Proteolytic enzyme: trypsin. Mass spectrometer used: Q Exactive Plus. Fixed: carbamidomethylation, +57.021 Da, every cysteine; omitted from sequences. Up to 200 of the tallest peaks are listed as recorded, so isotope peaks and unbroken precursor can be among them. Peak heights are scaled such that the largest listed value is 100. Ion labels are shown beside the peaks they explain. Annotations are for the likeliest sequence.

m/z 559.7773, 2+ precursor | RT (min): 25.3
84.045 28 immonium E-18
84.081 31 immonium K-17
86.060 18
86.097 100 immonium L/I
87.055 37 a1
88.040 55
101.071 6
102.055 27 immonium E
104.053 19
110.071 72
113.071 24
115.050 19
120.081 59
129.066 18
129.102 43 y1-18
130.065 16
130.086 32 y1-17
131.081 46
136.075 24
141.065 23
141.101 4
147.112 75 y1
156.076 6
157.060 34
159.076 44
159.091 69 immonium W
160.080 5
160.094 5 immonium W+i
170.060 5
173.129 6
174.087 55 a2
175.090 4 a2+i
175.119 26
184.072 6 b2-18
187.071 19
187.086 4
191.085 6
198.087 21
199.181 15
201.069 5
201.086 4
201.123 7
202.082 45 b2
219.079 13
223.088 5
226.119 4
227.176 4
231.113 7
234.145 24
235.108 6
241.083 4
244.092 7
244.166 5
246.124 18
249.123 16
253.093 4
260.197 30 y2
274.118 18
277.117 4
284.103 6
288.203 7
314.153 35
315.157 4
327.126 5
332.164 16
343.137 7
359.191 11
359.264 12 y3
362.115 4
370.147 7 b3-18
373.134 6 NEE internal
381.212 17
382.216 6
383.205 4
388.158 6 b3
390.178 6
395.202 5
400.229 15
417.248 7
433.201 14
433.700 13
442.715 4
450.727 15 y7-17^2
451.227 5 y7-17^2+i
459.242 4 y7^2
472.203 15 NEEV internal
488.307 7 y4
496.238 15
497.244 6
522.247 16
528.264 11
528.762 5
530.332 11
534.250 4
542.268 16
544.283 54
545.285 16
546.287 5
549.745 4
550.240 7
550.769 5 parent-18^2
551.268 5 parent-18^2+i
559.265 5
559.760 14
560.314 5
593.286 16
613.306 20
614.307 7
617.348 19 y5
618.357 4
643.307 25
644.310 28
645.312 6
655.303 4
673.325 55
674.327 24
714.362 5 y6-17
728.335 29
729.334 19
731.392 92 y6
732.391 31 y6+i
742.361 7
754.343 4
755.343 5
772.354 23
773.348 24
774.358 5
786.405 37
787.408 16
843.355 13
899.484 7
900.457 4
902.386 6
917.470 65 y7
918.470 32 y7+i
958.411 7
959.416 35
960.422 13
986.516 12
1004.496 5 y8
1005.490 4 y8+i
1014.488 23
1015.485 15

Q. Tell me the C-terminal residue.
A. Lysine, i.e. K.

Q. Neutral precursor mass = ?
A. 1117.540 Da, obtained as 2 × (m/z − 1.00728).

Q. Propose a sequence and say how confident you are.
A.
1) NSWNEEVIK 99%